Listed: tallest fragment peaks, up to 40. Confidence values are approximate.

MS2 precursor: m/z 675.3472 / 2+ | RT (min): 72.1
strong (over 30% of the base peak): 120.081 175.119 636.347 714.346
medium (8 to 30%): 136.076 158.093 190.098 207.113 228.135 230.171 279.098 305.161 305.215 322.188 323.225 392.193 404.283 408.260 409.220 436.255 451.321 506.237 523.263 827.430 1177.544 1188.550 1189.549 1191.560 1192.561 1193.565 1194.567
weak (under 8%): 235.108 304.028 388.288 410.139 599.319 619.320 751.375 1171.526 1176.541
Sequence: (tmtpro)-MYDINSFR (99%)
PTMs: a TMTpro tag on the N-terminus
Calculated monoisotopic mass: 1348.6770 Da
Error: +2.1 ppm
Share of listed intensity explained: 69%
Bonds covered: 7 of 7
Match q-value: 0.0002
Precursor neutral mass: 1348.680 Da
Residues whose order the peaks leave open: none
Fragment annotation:
175.119	y1+
322.188	y2+
409.220	y3+
523.263	y4+
636.347	y5+
751.375	y6+
436.255	b1+
599.319	b2+
714.346	b3+
827.430	b4+
158.093	y1-NH3+
305.161	y2-NH3+
392.193	y3-NH3+
506.237	y4-NH3+
619.320	y5-NH3+
408.260	a1+
207.113	SF-CO internal
228.135	IN internal
235.108	SF internal
279.098	YD internal
120.081	immonium F
136.076	immonium Y
305.215	tag ion

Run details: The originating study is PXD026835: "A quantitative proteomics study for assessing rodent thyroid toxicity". Origin (species): Rattus norvegicus. Sample conditions: strain: Wistar (RjHan:WI), male; material: liver; fraction: 1. Proteolytic enzyme: trypsin. Which instrument and fragmentation? Q Exactive HF and HCD.